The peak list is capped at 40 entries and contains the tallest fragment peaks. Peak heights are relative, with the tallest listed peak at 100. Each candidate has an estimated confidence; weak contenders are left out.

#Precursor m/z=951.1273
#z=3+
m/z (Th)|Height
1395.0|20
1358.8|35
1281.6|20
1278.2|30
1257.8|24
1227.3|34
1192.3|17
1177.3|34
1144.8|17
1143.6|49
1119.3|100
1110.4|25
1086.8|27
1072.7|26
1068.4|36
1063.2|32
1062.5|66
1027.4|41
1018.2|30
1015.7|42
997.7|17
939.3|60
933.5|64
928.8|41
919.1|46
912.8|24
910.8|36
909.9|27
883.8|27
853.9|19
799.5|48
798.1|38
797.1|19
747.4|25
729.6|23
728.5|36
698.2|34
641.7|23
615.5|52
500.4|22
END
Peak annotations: 1119.3 b20^2, 1062.5 b19^2, 615.5 y5, 1143.6 y11, 799.5 y7, 919.1 b16^2, 1015.7 y9, 928.8 y8, 1027.4 b18^2, 798.1 b13^2, 728.5 y6, 1358.8 y13, 1227.3 b22^2, 698.2 b11^2, 1018.2 b18-18^2, 1086.8 y10, 883.8 b15^2, 747.4 b12^2, 1110.4 b20-18^2, 1257.8 y12, 641.7 b10^2, 500.4 y4, 1281.6 b10, 997.7 y9-18, 1144.8 y11 M+1
Possible identities:
  YHFSYDPEEIIVTNGASEAIDTTLR[+10.0083], probability 0.99
PTMs: a heavy SILAC label on R25
Molecular formula: C120[13C]6H189N27[15N]4O44
Mass error: +0.5 ppm
Intensity explained: 66%
Bond coverage: 13 of 24
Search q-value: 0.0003
From protein: Aminotransferase (NWMN_0919, A0A0H3K7A7)
Protein positions: 82-106

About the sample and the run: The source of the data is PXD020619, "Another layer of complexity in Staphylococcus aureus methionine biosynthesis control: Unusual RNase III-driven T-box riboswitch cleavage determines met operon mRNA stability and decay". This one is from Staphylococcus aureus subsp. aureus str. Newman. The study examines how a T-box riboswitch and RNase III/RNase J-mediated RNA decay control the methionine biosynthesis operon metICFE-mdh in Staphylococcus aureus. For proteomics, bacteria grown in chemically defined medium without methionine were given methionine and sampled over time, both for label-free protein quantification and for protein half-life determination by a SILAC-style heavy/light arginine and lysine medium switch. Digestion of the proteins employed trypsin. Fragments were measured at unit resolution, so match them within 0.5 m/z.